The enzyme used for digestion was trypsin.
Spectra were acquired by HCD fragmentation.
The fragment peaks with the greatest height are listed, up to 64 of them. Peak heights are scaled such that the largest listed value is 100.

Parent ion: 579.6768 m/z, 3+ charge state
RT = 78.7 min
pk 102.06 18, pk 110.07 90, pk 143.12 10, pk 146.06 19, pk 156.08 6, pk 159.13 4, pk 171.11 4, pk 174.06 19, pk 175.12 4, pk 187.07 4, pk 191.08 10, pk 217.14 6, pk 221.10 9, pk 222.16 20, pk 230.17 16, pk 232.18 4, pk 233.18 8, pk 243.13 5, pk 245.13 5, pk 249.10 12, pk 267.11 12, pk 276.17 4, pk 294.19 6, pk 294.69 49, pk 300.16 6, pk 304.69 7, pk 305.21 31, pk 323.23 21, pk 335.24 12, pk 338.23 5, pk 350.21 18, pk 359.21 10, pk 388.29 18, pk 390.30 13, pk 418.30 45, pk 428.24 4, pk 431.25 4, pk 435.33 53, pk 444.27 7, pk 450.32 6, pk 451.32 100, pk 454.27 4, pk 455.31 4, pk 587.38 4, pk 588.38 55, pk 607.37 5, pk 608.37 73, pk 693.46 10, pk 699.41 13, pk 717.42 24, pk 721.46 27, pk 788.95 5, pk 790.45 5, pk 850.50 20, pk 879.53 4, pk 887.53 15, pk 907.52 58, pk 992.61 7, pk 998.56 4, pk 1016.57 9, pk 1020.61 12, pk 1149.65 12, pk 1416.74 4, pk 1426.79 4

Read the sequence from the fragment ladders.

Precursor (3+) at m/z 579.6768: neutral mass 1736.009 Da.

In the y series, reading runs from the C-terminus and begins at water plus a proton (19.018):
y1 451.32: +432.30 = K(+304.21)
y2 588.38: +137.06 = H
y3 717.42: +129.04 = E
y5 887.53: +170.11 = possibly A + V, or G + L/I (order not shown)
y6 1016.57: +129.04 = E
Step from the final y ion to the whole peptide (MH+): 720.45 = residues left unassigned

b ions: N-terminus first, starting mass one proton (1.007):
b1 418.30: +417.29 = L/I with the terminal +304.21
b2 608.37: +190.07 = W(+3.99)
b3 721.46: +113.09 = L/I
b4 850.50: +129.04 = E
b5 907.52: +57.02 = G
b6 1020.61: +113.09 = L/I
b7 1149.65: +129.04 = E
Going from the last b ion to the whole peptide (MH+ minus water): 569.36 = possibly H + K(+304.21) (order not shown)

The peptide comes out as [+304.2071]-LW[+3.9949]IEGIEHK[+304.2071], calculated mass 1736.012 Da. Telling L from I takes more than these masses.

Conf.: 0.90
Peak identities:
- y1, 451.32
- imm. H, 110.07
- b2, 608.37
- b5, 907.52
- y2, 588.38
- y2 2+, 294.69
- b1, 418.30
- cleaved tag, 305.21
- b3, 721.46
- y3, 717.42
- b4, 850.50
- y3-H2O 2+, 350.21
- imm. E, 102.06
- y5, 887.53
- y3-H2O, 699.41
- a1, 390.30
- b6, 1020.61
- b7, 1149.65
- int(EH), 267.11
- int(EH-H2O), 249.10
- int(GI-CO), 143.12
- a3, 693.46
- y3 2+, 359.21
- y6, 1016.57
- y5 2+, 444.27
- a6, 992.61
- int(IEG), 300.16
- int(IE), 243.13
- y6-H2O, 998.56
- int(GI), 171.11
- a5, 879.53
- int(EG), 187.07